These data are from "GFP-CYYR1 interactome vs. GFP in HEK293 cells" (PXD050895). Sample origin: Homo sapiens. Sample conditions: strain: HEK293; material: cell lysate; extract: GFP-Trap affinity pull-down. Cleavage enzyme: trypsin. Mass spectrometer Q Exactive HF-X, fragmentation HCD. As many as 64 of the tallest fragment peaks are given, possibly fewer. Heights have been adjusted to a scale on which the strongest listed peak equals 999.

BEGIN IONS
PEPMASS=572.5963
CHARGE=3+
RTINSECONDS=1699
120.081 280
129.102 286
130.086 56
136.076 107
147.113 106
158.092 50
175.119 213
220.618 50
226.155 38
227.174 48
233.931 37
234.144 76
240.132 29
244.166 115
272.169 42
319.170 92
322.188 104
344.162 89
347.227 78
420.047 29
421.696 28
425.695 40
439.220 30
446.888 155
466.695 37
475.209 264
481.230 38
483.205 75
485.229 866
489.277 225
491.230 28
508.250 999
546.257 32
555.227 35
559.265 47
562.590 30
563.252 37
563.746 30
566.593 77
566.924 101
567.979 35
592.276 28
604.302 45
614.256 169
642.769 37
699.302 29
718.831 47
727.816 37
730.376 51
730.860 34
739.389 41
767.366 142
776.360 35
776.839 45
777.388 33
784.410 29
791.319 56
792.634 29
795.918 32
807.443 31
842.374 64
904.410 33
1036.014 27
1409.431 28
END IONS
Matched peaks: y1+ 175.119; y3+ 319.170; y5+ 489.277; y6+ 604.302; y7+ 767.366; y12+++ 446.888; y13+++ 485.229; b8++ 475.209; b10++ 614.256; b11++ 642.769; b12++ 699.302; b13++ 727.816; y1-NH3+ 158.092; y13-NH3++ 718.831; b8-NH3++ 466.695; parent-H2O+++ 566.593; parent-NH3+++ 566.924; Imm-F 120.081; Imm-Y 136.076
Possible peptides:
#1 FDDRGRSDYDGIGSR (prob. 99%)
Modified residues: none
Formula: C70H106N24O27
Cleavages seen: 9 of 14
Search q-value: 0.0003
From protein: ATP-dependent RNA helicase DDX3X (DDX3X, O00571)
Residues: 96-110
Organism: Homo sapiens
Measured neutral mass: 1714.767 Da
Residues whose order the peaks leave open: F1-D2, R4-D8